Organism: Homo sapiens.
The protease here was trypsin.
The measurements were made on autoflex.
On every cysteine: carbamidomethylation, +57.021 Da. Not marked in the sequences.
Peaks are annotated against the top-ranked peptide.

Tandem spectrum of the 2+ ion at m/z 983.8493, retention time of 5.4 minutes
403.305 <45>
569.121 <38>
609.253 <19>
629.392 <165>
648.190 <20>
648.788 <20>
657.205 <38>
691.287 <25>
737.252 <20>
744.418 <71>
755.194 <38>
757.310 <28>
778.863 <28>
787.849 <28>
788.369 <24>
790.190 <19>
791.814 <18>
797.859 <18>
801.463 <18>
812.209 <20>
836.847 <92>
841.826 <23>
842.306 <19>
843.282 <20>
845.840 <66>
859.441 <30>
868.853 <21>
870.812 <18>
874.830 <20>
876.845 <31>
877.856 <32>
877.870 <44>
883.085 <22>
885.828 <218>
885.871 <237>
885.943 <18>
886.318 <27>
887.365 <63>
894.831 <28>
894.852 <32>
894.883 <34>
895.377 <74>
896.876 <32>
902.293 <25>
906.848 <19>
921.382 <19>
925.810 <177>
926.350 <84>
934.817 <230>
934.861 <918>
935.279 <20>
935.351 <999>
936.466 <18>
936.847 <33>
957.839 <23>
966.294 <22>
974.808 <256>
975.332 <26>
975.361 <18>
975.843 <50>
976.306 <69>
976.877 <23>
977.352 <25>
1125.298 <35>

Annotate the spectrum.
403.305 [y3]; 569.121 [b5]; 629.392 [y5]; 657.205 [b7-H3PO4]; 691.287 [y12-NH3++]; 744.418 [y6]; 755.194 [b7]; 757.310 [y13++]; 791.814 [y14-H3PO4++]; 812.209 [b8]; 843.282 [b9-H3PO4]; 859.441 [y7]; 902.293 [b16-NH3++]; 934.861 [parent-H3PO4++]; 975.332 [parent-NH3++]; 1125.298 [b11-H3PO4]

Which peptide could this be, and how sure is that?
* GNDS[Phospho]DGEGES[Phospho]DDPEKKK 99%

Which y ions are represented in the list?
y3, y5, y6, y7 and y13.